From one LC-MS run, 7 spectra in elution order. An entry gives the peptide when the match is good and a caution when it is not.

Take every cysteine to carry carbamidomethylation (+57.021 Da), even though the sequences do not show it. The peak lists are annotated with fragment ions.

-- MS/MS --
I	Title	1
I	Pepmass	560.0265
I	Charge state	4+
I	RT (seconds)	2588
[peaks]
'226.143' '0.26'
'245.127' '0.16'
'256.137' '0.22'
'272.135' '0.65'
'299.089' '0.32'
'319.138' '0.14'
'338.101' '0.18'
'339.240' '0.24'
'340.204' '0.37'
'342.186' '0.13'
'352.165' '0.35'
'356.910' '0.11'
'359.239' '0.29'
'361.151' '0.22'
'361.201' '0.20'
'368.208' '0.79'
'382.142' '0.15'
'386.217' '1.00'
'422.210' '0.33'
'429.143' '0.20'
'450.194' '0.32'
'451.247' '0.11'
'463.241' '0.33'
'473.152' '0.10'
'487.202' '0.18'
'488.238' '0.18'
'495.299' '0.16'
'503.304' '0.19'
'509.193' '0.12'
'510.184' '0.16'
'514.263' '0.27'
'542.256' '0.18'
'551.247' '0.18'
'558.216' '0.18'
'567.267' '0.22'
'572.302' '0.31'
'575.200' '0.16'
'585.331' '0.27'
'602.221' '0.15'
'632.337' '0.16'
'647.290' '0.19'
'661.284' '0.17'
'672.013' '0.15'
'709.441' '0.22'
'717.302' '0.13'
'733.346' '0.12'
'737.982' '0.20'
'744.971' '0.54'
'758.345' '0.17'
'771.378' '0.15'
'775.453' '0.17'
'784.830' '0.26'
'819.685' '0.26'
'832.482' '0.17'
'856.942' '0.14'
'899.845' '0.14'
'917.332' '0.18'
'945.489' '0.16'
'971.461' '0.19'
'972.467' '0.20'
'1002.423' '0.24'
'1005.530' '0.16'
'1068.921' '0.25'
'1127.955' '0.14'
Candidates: unknown

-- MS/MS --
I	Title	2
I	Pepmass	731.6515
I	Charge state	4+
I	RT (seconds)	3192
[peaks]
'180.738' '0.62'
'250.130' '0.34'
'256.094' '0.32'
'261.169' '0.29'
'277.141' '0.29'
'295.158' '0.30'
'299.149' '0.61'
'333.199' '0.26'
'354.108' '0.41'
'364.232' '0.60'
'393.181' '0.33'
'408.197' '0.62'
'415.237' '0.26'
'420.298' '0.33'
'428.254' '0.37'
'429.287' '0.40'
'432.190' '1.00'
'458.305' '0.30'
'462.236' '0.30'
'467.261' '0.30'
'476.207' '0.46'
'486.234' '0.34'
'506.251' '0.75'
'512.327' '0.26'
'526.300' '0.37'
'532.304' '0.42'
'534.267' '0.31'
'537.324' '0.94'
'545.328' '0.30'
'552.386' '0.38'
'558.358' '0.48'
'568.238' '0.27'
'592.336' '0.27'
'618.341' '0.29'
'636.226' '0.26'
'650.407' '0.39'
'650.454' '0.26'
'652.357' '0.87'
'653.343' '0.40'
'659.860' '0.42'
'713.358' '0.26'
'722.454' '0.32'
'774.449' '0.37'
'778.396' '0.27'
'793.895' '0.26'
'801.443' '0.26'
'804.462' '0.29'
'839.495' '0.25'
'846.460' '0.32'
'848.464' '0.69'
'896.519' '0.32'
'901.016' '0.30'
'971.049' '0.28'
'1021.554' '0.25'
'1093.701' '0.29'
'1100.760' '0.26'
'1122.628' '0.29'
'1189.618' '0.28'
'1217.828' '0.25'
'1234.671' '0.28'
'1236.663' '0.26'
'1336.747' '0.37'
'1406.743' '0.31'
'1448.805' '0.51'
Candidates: none found

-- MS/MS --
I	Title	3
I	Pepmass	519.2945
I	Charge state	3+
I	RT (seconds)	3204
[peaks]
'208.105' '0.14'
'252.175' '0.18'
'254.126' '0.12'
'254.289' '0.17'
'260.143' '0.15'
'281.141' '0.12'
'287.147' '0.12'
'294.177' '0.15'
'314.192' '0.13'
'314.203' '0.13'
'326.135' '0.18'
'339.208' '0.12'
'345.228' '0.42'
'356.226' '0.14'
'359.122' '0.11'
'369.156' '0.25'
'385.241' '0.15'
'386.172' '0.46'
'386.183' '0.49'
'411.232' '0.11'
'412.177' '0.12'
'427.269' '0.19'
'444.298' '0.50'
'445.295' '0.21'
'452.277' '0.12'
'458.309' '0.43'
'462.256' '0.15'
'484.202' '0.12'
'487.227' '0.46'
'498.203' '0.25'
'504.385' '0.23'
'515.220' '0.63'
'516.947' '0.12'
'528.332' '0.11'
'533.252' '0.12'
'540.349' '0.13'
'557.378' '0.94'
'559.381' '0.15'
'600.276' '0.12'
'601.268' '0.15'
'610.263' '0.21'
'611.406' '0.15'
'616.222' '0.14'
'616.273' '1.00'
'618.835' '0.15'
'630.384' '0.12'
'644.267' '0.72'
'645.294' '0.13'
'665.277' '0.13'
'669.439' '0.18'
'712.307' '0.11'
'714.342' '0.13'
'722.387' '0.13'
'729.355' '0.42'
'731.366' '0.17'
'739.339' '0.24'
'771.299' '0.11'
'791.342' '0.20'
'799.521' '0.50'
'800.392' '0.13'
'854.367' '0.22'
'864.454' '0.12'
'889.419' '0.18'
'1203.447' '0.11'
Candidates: no confident match

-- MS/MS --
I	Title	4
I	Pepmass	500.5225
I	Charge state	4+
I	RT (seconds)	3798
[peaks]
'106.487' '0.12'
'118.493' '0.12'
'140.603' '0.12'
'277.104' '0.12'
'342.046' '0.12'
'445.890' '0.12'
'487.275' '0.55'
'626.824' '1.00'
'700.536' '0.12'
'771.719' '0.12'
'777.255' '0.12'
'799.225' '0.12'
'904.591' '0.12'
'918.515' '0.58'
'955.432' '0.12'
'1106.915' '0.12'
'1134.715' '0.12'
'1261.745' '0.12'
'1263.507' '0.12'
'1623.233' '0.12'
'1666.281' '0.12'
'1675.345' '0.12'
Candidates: no peptide assigned

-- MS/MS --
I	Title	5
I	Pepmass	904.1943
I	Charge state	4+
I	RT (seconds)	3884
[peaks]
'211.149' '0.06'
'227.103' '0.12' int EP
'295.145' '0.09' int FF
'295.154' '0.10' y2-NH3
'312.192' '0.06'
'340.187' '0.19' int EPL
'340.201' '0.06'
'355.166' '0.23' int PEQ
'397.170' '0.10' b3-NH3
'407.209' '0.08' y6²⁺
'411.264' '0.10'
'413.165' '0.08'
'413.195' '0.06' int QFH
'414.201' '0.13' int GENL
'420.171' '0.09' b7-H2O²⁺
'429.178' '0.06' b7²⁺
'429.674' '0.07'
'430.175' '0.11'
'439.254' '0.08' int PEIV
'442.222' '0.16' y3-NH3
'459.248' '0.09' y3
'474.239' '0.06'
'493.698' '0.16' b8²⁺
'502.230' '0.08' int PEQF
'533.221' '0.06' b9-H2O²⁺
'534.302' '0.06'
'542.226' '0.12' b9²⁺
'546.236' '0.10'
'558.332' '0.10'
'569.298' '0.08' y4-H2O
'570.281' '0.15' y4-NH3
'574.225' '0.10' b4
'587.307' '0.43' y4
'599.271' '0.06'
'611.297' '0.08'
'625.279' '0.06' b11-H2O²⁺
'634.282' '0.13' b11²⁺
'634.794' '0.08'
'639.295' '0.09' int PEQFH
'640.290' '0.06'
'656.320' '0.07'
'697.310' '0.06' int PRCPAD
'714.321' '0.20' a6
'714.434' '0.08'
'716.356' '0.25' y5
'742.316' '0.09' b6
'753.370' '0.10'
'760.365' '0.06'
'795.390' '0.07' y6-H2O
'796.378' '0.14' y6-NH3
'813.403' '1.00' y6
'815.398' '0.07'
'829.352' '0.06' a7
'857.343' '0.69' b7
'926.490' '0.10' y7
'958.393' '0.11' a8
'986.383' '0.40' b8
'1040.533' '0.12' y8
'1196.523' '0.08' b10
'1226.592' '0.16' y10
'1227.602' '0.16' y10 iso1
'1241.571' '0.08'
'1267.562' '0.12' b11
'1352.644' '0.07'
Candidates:
1. CPRCPADEPLAIM(+15.99)KPEIVFFGENLPEQFHR	very likely, 90%
Precursor mass error: +4.6 ppm
Protein match: NAD-dependent protein deacetylase sirtuin-1 (SIRT1, Q96EB6)
Organism: Homo sapiens
Order taken from the database: C1-C4, P5-A6, I12-F20, G21-E22, F28-R30

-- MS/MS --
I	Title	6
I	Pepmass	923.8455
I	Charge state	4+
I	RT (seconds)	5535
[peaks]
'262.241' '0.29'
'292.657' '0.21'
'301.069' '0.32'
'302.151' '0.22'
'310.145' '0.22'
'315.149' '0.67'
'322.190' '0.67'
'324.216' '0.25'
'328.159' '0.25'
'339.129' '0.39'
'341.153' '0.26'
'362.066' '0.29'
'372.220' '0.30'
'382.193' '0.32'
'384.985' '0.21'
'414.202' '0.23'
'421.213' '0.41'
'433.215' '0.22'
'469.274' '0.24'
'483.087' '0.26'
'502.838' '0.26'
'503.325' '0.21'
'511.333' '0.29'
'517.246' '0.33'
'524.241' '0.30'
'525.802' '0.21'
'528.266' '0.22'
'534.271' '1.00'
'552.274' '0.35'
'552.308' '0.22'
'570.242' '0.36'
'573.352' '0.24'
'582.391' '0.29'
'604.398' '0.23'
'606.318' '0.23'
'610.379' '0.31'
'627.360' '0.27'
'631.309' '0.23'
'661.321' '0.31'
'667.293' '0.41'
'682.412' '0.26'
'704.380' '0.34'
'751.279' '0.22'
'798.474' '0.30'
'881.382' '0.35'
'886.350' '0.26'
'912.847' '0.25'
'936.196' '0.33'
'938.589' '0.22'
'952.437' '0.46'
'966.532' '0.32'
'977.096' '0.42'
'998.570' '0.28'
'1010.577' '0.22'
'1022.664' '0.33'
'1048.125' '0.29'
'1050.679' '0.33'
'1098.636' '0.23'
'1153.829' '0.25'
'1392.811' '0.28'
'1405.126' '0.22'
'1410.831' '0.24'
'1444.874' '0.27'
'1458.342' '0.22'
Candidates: unknown

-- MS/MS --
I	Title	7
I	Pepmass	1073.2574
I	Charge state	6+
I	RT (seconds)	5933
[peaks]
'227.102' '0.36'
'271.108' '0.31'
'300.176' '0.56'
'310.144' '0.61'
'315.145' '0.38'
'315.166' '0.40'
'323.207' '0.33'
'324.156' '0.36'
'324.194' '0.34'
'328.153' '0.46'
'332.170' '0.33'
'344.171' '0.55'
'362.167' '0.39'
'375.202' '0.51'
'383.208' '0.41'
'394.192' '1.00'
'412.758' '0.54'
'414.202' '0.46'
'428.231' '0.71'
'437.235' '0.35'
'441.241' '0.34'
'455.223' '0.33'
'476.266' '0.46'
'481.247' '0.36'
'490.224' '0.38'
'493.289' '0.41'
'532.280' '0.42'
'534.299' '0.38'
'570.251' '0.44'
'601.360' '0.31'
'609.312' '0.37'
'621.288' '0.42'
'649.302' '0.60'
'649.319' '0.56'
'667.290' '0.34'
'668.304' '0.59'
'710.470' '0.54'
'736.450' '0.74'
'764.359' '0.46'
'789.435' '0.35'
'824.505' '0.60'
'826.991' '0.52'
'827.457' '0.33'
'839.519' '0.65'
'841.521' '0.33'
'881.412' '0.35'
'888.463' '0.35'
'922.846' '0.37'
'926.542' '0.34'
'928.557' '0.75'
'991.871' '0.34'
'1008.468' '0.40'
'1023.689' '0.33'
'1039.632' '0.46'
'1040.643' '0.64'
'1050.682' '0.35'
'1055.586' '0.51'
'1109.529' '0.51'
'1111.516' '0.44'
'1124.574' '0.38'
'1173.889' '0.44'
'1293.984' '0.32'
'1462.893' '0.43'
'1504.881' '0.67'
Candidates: unassigned

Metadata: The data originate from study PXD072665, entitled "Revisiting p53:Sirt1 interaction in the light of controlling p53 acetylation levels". Organism(s): Homo sapiens. Conditions of this sample: material: recombinant Sirt1; treatment: DSBU cross-linking; extract: AspN and trypsin digest. The protein sample was treated with trypsin for digestion.